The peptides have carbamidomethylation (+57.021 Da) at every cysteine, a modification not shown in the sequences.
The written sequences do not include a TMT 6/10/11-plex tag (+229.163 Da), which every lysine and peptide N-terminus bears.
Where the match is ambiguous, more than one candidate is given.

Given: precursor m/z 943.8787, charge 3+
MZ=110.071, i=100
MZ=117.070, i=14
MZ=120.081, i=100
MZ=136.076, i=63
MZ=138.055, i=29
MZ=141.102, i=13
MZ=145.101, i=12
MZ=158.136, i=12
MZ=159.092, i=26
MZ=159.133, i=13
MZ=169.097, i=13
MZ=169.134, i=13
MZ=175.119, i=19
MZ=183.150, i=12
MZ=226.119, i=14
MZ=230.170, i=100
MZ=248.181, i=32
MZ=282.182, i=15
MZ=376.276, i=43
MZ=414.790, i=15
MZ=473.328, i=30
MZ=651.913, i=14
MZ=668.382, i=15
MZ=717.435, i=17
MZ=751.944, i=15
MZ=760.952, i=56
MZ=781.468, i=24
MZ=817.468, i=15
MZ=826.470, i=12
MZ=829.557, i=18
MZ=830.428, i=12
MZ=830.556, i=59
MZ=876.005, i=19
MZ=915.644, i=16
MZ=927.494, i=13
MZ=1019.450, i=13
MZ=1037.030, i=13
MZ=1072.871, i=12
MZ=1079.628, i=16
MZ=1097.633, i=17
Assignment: QIKPYTLMSMVANLLYEK
Chance of being right: 0.99
Elemental formula: C122[13C]12H220N25[15N]3O33S2
Intensity explained: 40%
Cleavages seen: 9 of 17
From protein: Proteasome subunit beta type-3 (Psmb3, Q9R1P1)
Neutral mass: 2828.614 Da
Order not fixed by the main ion series: Q1-K3, P4-L7, A12-L14, Y16-E17
Explained peaks: immonium Y at 136.076, intact tag at 230.170, y1+ at 376.276, b3++ at 414.790, b7++ at 651.913, y3+ at 668.382, b8++ at 717.435, b9-H2O++ at 751.944, b9++ at 760.952, y4+ at 781.468, b10-H2O++ at 817.468, b10++ at 826.470, b11++ at 876.005, y7+ at 1079.628

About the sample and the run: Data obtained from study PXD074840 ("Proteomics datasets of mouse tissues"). The sample material stems from Mus musculus. Recorded for this sample: strain: C57BL/6N; sex: male and female mixed in TMT set. Protein cleavage by trypsin. Instrument = Orbitrap Exploris 240; fragmentation = HCD.